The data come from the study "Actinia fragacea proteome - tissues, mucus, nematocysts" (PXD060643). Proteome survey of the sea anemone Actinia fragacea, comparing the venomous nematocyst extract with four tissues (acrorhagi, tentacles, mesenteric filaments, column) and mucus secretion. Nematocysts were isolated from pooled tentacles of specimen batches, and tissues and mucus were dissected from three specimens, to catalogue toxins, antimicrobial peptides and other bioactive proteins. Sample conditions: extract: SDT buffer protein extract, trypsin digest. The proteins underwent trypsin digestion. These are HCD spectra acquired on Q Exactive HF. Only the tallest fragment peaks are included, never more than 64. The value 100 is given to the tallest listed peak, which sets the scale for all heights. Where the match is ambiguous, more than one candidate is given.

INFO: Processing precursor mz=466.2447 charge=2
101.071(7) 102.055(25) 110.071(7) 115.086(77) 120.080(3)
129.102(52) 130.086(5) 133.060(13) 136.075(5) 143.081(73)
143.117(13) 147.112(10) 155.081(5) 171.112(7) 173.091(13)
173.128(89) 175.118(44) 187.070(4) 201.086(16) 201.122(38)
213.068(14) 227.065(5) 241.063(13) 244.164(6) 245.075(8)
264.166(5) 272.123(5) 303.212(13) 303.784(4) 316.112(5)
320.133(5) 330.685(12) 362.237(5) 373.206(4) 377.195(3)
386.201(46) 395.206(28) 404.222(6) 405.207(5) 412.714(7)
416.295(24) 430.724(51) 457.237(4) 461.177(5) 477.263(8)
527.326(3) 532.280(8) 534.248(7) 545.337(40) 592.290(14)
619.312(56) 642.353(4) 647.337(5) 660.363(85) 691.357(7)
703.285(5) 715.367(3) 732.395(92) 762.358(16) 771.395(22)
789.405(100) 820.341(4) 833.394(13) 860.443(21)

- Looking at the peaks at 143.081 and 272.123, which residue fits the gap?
  For a gap of 129.042, the match is glutamate (E), with residue mass 129.043.

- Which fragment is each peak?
  789.405 is y6 | 660.363 is y5 | 115.086 is a2 | 143.081 is b2 | 430.724 is y7^2 | 386.201 is y6-H2O^2 | 175.118 is y1 | 545.337 is y4 | 395.206 is y6^2 | 102.055 is imm(E) | 416.295 is y3 | 771.395 is y6-H2O | 860.443 is y7 | 201.086 is int(AE) | 173.091 is int(AE-CO) | 303.212 is y2 | 330.685 is y5^2 | 245.075 is int(ED) | 264.166 is y4-H2O^2 | 272.123 is b3 | 316.112 is int(AED) | 227.065 is int(ED-H2O) | 457.237 is parent-H2O^2 | 642.353 is y5-H2O | 527.326 is y4-H2O

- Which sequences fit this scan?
  AAEDELKR
Assignment confidence: 99%
Not ruled out: -